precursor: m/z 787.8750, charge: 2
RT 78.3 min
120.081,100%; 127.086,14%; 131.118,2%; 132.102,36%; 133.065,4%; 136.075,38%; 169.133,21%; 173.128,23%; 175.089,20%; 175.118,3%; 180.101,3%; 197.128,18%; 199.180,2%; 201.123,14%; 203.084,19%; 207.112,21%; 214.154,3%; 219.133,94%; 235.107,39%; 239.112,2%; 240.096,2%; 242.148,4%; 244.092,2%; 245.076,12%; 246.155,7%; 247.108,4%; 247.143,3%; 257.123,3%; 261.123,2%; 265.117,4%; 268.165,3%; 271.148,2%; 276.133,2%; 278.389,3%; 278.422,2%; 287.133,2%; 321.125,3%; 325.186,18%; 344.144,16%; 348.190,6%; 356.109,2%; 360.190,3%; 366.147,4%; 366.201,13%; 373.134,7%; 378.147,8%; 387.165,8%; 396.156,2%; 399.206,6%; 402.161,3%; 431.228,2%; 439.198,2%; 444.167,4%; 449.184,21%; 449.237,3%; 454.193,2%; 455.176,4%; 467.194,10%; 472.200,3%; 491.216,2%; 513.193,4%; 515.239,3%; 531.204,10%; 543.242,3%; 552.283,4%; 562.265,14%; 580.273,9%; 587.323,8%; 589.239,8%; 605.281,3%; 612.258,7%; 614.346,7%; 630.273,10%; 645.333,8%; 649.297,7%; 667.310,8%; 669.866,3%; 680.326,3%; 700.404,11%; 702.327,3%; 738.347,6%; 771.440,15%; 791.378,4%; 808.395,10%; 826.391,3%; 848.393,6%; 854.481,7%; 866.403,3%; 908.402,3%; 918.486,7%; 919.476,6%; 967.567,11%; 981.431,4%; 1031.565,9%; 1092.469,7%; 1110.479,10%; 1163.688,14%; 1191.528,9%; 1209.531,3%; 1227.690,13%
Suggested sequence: AMYTLSAQDEVFSL
Match confidence: very high
Modifications: none
Elemental formula: C70H107N15O24S
Explained intensity: 62%
Backbone bonds with an ion: 12 of 13
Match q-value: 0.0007
Source protein: Small ribosomal subunit protein RACK1 (ASC1, P38011)
Protein's organism: Saccharomyces cerevisiae
Residues the ladder does not order: A1-M2
Peak assignments:
- 120.081: imm(F)
- 132.102: y1+
- 136.075: imm(Y)
- 175.089: a2+
- 201.123: y2-H2O+
- 203.084: b2+
- 207.112: internal FS-CO
- 219.133: y2+
- 235.107: internal FS
- 244.092: internal QD
- 245.076: internal DE
- 247.108: internal YT-H2O
- 247.143: internal VF
- 265.117: internal YT
- 287.133: internal SAQ
- 344.144: internal DEV
- 348.190: y3-H2O+
- 366.147: b3+
- 366.201: y3+
- 373.134: internal QDE
- 378.147: internal MYT-H2O
- 396.156: internal MYT
- 402.161: internal SAQD
- 439.198: a4+
- 449.184: b4-H2O+
- 467.194: b4+
- 472.200: internal QDEV
- 491.216: internal DEVF
- 552.283: a5+
- 562.265: b5-H2O+
- 580.273: b5+
- 649.297: b6-H2O+
- 667.310: b6+
- 738.347: b7+
- 848.393: b8-H2O+
- 866.403: b8+
- 981.431: b9+
- 1092.469: b10-H2O+
- 1110.479: b10+
- 1191.528: b11-H2O+
- 1209.531: b11+

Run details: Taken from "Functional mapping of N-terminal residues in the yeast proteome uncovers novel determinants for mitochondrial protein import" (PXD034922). Organism: Saccharomyces cerevisiae. Recorded for this sample: strain: BY4741; material: cells; genotype: MAK3-protein A tagged; treatment: bait Mak3p (NatC); extract: IgG affinity purification of translating ribosomes (sel-TRAP). The protease used was trypsin. MS2 spectra: HCD, acquired on Q Exactive.